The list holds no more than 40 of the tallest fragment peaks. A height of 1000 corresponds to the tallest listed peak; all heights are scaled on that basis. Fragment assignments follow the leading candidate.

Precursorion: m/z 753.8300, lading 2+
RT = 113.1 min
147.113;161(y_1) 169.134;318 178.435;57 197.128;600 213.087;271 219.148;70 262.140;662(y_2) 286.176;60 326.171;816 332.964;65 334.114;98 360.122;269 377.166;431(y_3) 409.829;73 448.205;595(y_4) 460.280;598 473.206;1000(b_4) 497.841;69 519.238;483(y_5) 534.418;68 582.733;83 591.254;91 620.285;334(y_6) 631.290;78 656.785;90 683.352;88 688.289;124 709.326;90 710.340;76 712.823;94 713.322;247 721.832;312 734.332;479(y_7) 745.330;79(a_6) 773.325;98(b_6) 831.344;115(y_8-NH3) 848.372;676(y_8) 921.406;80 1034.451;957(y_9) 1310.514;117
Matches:
* [+42.0106]-LGEMWNNTAADDK (0.99)
Modified residues: acetylation on the N-terminus
Elemental formula: C63H95N17O24S
Mass error: -0.1 ppm
Order taken from the database: L1-M4

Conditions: Derived from Homo sapiens. Conditions of this sample: strain: U2OS; material: whole cell lysate; method: SILAC (light vs heavy arginine), Q Exactive Top10 DDA. Digestion of the proteins employed trypsin. Ions fragmented via HCD.